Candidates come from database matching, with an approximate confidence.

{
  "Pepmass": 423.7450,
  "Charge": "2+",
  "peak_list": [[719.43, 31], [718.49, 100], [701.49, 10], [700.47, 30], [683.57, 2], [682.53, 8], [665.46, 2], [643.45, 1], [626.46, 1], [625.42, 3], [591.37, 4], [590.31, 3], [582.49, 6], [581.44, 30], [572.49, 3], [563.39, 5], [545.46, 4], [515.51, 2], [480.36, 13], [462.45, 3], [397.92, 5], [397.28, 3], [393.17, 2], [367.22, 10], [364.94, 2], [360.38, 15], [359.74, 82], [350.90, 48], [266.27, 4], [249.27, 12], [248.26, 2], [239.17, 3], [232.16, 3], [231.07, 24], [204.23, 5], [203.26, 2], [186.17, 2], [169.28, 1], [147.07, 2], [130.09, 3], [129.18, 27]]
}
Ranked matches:
#1 KHTLYGK - 99%
Modifications: none; Elemental formula: C39H63N11O10; Theoretical neutral mass: 845.4759 Da; Precursor error: -0.6 ppm; Matched intensity: 81%; Bond coverage: 4 of 6; Protein: Small ribosomal subunit protein uS17 (rpsQ, P12874); Species: Bacillus subtilis
Assignments: {"y1-H2O": 129.18, "y2-H2O": 186.17, "y2": 204.23, "b2-H2O": 248.26, "b2-NH3": 249.27, "b2": 266.27, "b6++ or y6-H2O++": 350.90, "y6++": 359.74, "y3 or b3": 367.22, "y4 or b4": 480.36, "y5-H2O": 563.39, "y5": 581.44, "y5 iso1": 582.49, "b5-H2O": 625.42, "b5": 643.45, "b6-H2O": 682.53, "b6": 700.47, "y6": 718.49, "y6 iso1": 719.43}

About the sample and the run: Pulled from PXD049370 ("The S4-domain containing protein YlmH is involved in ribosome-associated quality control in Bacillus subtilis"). The origin of the sample is Bacillus subtilis subsp. subtilis str. 168. The sample: strain: 168; material: cells; medium: LB; extract: anti-FLAG affinity pull-down, in-gel tryptic digest. Enzyme: trypsin. Which instrument? Q Exactive Plus. Low-resolution MS/MS; allow 0.5 m/z on fragment masses.